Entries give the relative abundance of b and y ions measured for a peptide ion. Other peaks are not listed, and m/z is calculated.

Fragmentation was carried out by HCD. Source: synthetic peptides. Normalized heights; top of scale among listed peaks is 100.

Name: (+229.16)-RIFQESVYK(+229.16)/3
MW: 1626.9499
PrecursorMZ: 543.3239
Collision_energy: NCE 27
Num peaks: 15
250.18 5 b2²⁺
270.17 11 y2²⁺
323.72 8 b3²⁺
376.28 36 y1
387.74 17 b4²⁺
452.27 67 b5²⁺
495.78 48 b6²⁺
539.34 100 y2
545.32 73 b7²⁺
626.85 13 b8²⁺
638.41 16 y3
725.44 31 y4
774.48 4 b4
854.48 7 y5
1089.63 4 b7

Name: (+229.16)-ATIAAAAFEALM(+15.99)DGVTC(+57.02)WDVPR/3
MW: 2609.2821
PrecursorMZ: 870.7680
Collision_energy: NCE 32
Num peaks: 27
175.12 9 y1
272.17 100 y2
301.21 3 b1
371.24 32 y3
402.26 3 b2
486.27 12 y4
515.34 6 b3
586.38 11 b4
657.41 25 b5
672.35 13 y5
728.45 42 b6
799.49 79 b7
832.38 17 y6
933.42 46 y7
946.56 19 b8
1032.49 8 y8
1075.60 28 b9
1089.51 30 y9
1146.64 30 b10
1204.54 25 y10
1259.72 15 b11
1351.58 17 y11
1406.76 3 b12
1464.66 5 y12
1521.78 2 b13
1535.70 3 y13
1677.87 3 b15

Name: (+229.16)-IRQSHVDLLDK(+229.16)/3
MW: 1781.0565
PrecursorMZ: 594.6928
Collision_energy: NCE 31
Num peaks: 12
376.28 35 y1
426.26 24 b5²⁺
475.79 24 b6²⁺
491.30 24 y2
533.30 100 b7²⁺
589.85 29 b8²⁺
604.39 24 y3
646.39 12 b9²⁺
703.90 24 b10²⁺
717.47 35 y4
832.50 24 y5
931.57 6 y6

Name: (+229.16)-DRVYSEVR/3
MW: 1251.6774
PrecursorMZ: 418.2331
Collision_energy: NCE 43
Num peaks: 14
175.12 86 y1
251.15 35 b2²⁺
274.19 100 y2
300.69 4 b3²⁺
345.20 26 b1
382.22 8 b4²⁺
403.23 12 y3
425.73 17 b5²⁺
454.75 10 y7²⁺
490.26 57 y4
501.30 1 b2
539.79 2 b7²⁺
653.33 24 y5
752.39 8 y6

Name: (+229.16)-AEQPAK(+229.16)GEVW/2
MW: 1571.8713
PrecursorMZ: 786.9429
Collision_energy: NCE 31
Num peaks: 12
301.21 16 b1
430.25 32 b2
542.33 21 b6²⁺
558.31 37 b3
570.84 5 b7²⁺
635.36 100 b8²⁺
684.90 68 b9²⁺
726.40 5 b5
847.49 11 y5
1015.58 58 y7
1143.64 11 y8
1272.68 11 y9

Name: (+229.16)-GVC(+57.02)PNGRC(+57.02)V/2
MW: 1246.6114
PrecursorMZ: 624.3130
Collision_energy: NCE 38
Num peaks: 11
278.12 35 y2
287.19 16 b1
386.26 38 b2
485.76 51 b7²⁺
491.24 12 y4
546.29 100 b3
565.77 15 b8²⁺
702.34 30 y6
757.39 28 b5
814.41 22 b6
862.37 31 y7

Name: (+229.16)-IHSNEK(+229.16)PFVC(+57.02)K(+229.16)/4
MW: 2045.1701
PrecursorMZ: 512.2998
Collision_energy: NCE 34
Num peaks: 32
240.66 18 b2²⁺
268.66 7 y2²⁺
284.18 13 b3²⁺
318.19 5 y3²⁺
341.20 18 b4²⁺
343.25 16 b1
376.28 34 y1
389.90 99 b6³⁺
391.73 13 y4²⁺
405.72 33 b5²⁺
412.92 1 y6³⁺
422.25 26 b7³⁺
440.25 17 y5²⁺
455.94 6 y7³⁺
471.27 28 b8³⁺
480.31 22 b2
504.30 6 b9³⁺
536.31 100 y2
557.64 1 b10³⁺
567.35 4 b3
584.35 74 b6²⁺
618.88 15 y6²⁺
635.37 31 y3
681.39 3 b4
683.40 7 y7²⁺
706.41 11 b8²⁺
740.42 6 y8²⁺
755.94 3 b9²⁺
782.44 11 y4
783.94 3 y9²⁺
810.43 4 b5
879.50 24 y5

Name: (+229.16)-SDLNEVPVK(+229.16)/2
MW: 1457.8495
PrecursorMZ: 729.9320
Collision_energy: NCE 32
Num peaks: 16
317.20 5 b1
376.28 29 y1
432.23 31 b2
475.34 2 y2
545.31 10 b3
572.40 100 y3
659.36 14 b4
671.47 16 y4
788.40 62 b5
800.51 7 y5
887.47 65 b6
914.55 10 y6
984.52 4 b7
1027.63 12 y7
1083.59 9 b8
1142.66 5 y8

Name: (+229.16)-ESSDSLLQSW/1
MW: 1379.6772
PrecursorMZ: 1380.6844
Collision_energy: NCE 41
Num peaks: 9
205.10 1 y1
359.21 21 b1
446.24 10 b2
533.27 7 y4
648.30 100 b4
735.34 53 b5
848.41 14 y7
961.50 4 b7
1089.56 1 b8

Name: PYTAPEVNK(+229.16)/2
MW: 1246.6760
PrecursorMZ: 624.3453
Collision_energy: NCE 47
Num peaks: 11
261.12 100 b2
362.17 44 b3
376.28 62 y1
408.24 4 y5²⁺
433.21 4 b4
490.32 80 y2
589.39 54 y3
718.43 20 y4
815.48 41 y5
886.52 5 y6
987.57 3 y7

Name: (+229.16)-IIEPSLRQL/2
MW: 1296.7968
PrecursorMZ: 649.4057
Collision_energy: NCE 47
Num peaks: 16
132.10 5 y1
260.16 8 y2
343.25 100 b1
357.22 4 y6²⁺
416.26 10 y3
456.34 48 b2
519.83 3 b7²⁺
529.35 11 y4
585.38 65 b3
616.38 2 y5
682.43 5 b4
713.43 35 y6
769.47 16 b5
842.47 7 y7
882.55 3 b6
955.56 7 y8